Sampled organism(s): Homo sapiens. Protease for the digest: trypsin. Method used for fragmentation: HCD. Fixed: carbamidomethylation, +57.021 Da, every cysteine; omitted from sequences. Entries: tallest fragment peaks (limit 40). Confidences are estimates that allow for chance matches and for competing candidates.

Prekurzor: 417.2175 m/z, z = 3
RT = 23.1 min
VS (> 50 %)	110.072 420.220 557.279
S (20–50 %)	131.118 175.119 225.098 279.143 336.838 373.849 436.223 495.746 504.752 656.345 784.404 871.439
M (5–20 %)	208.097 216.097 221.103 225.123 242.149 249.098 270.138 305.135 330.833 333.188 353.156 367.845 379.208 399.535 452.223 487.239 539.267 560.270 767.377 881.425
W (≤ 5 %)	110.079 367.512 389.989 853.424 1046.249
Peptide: LQHSQVHSSAR
Estimated confidence: 99%
PTMs: none | Formula: C51H84N20O17 | Calculated mass: 1248.6323 Da | Matched intensity: 78% | Neutral mass: 1248.631 Da
Explained peaks: y1 (175.119), y3 (333.188), y4 (420.220), y5 (557.279), y5++ (279.143), y6 (656.345), y7 (784.404), y8 (871.439), y8++ (436.223), y9++ (504.752), y9+++ (336.838), b2 (242.149), b3 (379.208), y5-H2O (539.267), y5-H2O++ (270.138), y7-NH3 (767.377), y8-H2O (853.424), y9-H2O++ (495.746), y10-NH3++ (560.270), b2-NH3 (225.123), int SQ (216.097), int HS (225.098), int QHS (353.156), int HSQV (452.223), imm(H) (110.072)